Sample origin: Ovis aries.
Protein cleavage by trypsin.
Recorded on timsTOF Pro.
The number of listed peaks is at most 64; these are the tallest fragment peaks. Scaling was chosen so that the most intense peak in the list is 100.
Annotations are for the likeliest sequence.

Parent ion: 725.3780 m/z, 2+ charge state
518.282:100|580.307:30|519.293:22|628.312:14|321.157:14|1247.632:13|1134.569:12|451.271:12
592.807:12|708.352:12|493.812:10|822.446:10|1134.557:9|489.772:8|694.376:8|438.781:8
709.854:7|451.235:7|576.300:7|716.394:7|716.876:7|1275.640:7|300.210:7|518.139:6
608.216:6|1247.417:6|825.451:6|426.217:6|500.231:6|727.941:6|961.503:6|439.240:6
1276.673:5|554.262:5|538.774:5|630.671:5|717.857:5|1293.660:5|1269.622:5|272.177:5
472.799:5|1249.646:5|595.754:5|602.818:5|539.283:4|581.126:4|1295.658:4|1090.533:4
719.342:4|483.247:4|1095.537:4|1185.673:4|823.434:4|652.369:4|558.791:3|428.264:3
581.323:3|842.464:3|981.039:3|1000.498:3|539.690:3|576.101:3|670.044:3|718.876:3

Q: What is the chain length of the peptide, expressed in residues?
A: Peptide length = 11 residues.

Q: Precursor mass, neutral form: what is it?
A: Taking the proton mass 1.00728 off the m/z and then multiplying by 2 gives 1448.741 Da.

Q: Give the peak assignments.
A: 451.271 is y3+ +LYR, 580.307 is y4+ +E, 822.446 is y6+ +LE, 489.772 is y7++ +R, 518.282 is y8++ +G, 628.312 is b5+, 1275.640 is b10+, 321.157 is y2-NH3+, 961.503 is y7-NH3+, 1095.537 is b9-NH3+, 272.177 is a2+, 716.876 is p-NH3++

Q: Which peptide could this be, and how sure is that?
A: WIDGRLEELYR
Est. probability: 95%